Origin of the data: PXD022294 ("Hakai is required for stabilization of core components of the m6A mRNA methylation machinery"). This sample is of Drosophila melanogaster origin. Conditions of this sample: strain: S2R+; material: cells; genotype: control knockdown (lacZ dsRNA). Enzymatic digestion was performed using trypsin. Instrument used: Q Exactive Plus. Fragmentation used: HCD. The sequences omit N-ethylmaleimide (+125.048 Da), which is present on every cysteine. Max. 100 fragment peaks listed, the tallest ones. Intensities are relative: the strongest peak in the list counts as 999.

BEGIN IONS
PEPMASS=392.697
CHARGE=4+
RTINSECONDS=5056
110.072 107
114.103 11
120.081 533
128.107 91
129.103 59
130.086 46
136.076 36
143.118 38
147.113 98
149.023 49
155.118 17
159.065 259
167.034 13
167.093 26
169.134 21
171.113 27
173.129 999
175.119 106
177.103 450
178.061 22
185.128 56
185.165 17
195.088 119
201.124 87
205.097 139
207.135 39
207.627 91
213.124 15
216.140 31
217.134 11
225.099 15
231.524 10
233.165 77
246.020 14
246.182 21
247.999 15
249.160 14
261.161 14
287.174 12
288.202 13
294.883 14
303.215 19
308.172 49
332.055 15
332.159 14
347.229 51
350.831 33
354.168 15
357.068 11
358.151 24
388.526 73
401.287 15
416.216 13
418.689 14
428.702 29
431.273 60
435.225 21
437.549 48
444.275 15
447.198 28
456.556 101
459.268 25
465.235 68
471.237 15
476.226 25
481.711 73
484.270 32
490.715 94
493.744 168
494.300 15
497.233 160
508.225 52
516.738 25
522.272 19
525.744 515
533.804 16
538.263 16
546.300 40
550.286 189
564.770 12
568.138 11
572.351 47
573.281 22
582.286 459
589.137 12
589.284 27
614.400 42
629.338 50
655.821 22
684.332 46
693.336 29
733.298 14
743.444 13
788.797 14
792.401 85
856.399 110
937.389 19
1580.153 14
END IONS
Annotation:
* 175.119 = y1 +R
* 303.215 = y2 +K
* 431.273 = y3 +Q
* 216.140 = y3++
* 546.300 = y4 +D
* 693.336 = y5 +M[Oxidation]
* 856.399 = y6 +Y
* 428.702 = y6++
* 497.233 = y7++ +H
* 525.744 = y8++ +G
* 350.831 = y8+++
* 582.286 = y9++ +I
* 388.526 = y9+++
* 655.821 = y10++ +F
* 437.549 = y10+++
* 684.332 = y11++ +G
* 456.556 = y11+++
* 201.124 = b2 +SI
* 207.627 = y3-NH3++
* 629.338 = y5-CH4SO
* 792.401 = y6-CH4SO
* 465.235 = y7-CH4SO++
* 493.744 = y8-CH4SO++
* 516.738 = y8-H2O++
* 550.286 = y9-CH4SO++
* 573.281 = y9-H2O++
* 173.129 = a2
* 143.118 = internal-IG-CO
* 167.093 = internal-GH-CO
* 171.113 = internal-IG
* 177.103 = internal-GF-CO
* 195.088 = internal-GH
* 205.097 = internal-GF
* 233.165 = internal-FI-CO
* 261.161 = internal-FI
* 308.172 = internal-IGH
* 358.151 = internal-GHY
* 471.237 = internal-IGHY
* 110.072 = imm H
* 120.081 = imm F
* 136.076 = imm Y
Possible peptides:
- SIGFIGHYM[Oxidation]DQKR (confidence 99%)
Modifications: oxidation on M9
Molecular formula: C69H106N20O20S
Calculated monoisotopic mass: 1566.7613 Da
Intensity explained: 75%
Backbone bonds with an ion: 11 of 12
Measured neutral mass: 1566.759 Da
Stretches of unproven order: S1-I2